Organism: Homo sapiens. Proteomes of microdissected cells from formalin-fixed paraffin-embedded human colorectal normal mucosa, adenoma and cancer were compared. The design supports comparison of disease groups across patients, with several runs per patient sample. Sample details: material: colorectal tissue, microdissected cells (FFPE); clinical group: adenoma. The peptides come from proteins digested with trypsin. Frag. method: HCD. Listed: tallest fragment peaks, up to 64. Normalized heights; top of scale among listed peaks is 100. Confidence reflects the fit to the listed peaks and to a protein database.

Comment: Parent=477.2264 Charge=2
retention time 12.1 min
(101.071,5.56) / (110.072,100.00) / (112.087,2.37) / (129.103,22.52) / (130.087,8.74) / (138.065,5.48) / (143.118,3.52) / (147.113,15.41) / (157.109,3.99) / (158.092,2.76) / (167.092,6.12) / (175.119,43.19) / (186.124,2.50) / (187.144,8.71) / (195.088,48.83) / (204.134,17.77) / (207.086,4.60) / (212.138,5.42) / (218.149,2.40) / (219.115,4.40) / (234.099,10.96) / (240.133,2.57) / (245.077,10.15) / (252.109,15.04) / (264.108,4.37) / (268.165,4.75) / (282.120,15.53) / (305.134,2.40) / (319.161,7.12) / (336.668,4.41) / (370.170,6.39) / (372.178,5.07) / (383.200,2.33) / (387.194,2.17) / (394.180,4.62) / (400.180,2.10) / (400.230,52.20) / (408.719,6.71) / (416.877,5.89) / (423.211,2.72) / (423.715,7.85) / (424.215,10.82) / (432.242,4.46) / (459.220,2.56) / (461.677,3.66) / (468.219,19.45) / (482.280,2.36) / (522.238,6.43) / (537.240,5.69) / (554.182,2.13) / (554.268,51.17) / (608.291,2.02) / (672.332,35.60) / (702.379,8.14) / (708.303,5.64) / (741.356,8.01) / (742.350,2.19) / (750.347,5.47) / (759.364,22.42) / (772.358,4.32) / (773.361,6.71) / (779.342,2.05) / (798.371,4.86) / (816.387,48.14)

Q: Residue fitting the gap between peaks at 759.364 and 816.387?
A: Gap: 57.023 | Match: glycine (G) | Residue mass: 57.021

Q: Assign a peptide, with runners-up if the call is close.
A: HGSPSTPDR - high, 99%

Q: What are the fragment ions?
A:
y(1): 175.12
y(3): 387.19
y(6): 672.33
y(6) 2+: 336.67
y(7): 759.36
y(8): 816.39
b(2): 195.09
b(3): 282.12
y(1)-H2O: 157.11
y(1)-NH3: 158.09
y(3)-NH3: 370.17
y(7)-H2O: 741.36
y(8)-H2O: 798.37
y(8)-NH3 2+: 400.18
b(3)-H2O: 264.11
a(2): 167.09
prec-H2O 2+: 468.22
imm(H): 110.07
imm(R-NH3): 112.09

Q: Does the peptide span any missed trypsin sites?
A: The peptide contains none.

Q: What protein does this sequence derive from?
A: E3 ubiquitin-protein ligase MIB2 (MIB2, Q96AX9), residues 42 to 50.